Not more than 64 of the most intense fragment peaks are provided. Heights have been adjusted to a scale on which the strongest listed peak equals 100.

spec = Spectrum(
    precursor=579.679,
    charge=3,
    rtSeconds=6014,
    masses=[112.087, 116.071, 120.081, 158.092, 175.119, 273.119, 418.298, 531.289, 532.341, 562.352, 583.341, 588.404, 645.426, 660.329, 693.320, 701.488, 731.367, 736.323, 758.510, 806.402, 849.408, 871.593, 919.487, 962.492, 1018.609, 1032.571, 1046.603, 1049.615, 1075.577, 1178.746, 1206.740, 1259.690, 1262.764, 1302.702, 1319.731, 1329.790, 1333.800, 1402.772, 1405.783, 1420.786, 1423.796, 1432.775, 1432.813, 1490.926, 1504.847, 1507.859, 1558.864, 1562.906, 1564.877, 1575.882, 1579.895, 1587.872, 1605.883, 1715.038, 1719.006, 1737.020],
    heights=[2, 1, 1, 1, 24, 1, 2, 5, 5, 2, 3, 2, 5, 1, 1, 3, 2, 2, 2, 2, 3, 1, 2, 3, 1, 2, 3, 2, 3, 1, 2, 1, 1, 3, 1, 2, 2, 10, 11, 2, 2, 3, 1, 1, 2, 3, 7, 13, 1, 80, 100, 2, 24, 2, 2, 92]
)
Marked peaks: nothing assigned
First choice: unknown
Observed mass: 1736.015 Da

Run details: The sample analysed here came from Rattus norvegicus. The digestion used trypsin. Note that the instrument was Q Exactive HF.